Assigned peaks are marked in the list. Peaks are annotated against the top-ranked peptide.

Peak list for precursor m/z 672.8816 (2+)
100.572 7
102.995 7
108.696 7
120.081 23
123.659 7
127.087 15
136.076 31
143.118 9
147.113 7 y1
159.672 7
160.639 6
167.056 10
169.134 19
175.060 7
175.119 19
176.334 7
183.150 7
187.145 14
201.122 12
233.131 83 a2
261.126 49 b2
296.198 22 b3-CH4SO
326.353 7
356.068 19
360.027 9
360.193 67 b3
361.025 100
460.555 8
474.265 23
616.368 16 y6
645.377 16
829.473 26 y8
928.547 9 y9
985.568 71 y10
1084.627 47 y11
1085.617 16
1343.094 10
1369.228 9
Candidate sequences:
  M(+15.99)LVGVNVLADAVK: 99%
Elemental formula: C59H105N15O18S; Theoretical neutral mass: 1343.7483 Da; Error: +0.3 ppm; Backbone bonds with an ion: 6 of 12; Taxon: Pseudomonas aeruginosa; Precursor neutral mass: 1343.749 Da

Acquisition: The sample is from Pseudomonas aeruginosa BWHPSA046. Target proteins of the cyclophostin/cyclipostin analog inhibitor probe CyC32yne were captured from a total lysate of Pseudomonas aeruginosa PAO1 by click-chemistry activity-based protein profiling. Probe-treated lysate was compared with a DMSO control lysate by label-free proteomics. Digest: trypsin. Instrument of acquisition: Q Exactive Plus. Fragments with a clear isotope pattern were recalculated as singly charged ions.